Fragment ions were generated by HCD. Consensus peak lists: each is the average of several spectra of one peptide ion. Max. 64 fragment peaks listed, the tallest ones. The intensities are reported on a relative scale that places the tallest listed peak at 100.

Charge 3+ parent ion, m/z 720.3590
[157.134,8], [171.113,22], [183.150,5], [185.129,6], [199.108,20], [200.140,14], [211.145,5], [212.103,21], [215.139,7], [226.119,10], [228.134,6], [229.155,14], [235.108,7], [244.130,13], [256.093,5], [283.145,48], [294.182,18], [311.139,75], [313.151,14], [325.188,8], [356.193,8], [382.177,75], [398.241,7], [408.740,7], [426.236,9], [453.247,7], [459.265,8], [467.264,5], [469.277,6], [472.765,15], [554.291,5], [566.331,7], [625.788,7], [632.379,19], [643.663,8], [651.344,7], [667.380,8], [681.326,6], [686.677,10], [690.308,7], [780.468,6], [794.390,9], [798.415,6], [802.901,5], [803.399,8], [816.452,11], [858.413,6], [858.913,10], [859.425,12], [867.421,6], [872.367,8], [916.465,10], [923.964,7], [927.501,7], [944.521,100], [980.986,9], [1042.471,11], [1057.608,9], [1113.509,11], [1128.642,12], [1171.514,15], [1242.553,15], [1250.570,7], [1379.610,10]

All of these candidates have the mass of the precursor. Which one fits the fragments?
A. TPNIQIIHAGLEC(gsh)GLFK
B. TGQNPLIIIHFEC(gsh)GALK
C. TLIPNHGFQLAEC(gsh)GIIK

A
The b and y ions that match come to 17 for A, 0 for B and 1 for C.

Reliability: very strong
Interpreted peaks: a2 = 171.113, b2 = 199.108, y2 = 294.182, y9 = 1242.553, y8 = 1171.514, b3 = 313.151, y13-NH3 2+ 13C = 859.425, y13-NH3 2+ = 858.913, y10 = 1379.610, y16 3+ = 686.677, y15 2+ = 980.986, b4 = 426.236, y12-H2O 2+ = 794.390, b8 2+ = 459.265, internal NIQ = 356.193, internal PNI = 325.188, y12 2+ = 803.399, b6 = 667.380, y5 = 872.367, y14 2+ = 923.964, internal PNIQI = 566.331, y10 2+ = 690.308, a4 = 398.241, internal PNIQ = 453.247, b7 = 780.468, y13-H2O 2+ = 858.413, internal NIQI = 469.277, y13 2+ = 867.421, b5 = 554.291